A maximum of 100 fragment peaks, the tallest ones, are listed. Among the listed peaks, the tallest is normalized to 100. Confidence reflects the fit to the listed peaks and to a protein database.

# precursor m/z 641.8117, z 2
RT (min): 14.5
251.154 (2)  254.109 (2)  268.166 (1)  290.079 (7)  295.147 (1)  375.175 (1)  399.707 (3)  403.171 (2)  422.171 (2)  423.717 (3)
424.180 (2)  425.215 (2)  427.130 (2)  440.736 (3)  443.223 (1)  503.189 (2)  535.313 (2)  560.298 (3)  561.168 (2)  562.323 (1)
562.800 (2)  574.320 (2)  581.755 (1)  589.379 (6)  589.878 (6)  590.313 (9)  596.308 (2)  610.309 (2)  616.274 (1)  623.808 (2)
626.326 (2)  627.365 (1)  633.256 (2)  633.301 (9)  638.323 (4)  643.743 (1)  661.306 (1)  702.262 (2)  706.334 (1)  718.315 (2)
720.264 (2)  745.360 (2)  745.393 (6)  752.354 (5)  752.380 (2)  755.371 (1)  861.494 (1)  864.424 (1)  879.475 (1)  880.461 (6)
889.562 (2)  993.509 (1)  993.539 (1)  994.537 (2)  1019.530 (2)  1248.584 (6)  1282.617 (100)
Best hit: C(+57.02)EIKNVNSYR (0.99)
Share of listed intensity explained: 56%
Protein: Aspartyl/glutamyl-tRNA(Asn/Gln) amidotransferase subunit B (gatB, Q9A5L1)
Protein positions: 234-243
Precursor neutral mass: 1281.609 Da
Order not shown by the fragments: C1-E2, V6-N7, S8-R10
Annotation: 425.215 (y3), 638.323 (y5), 752.380 (y6), 880.461 (y7), 440.736 (y7 2+), 993.539 (y8), 290.079 (b2), 403.171 (b3), 375.175 (a3), 633.301 (p-NH3 2+), 1282.617 (p)

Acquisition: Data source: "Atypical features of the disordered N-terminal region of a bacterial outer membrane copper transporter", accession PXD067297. Organism(s): Caulobacter vibrioides NA1000. Sample details: strain: NA1000; medium: PYE. The proteins underwent trypsin digestion. MS instrument: timsTOF Pro.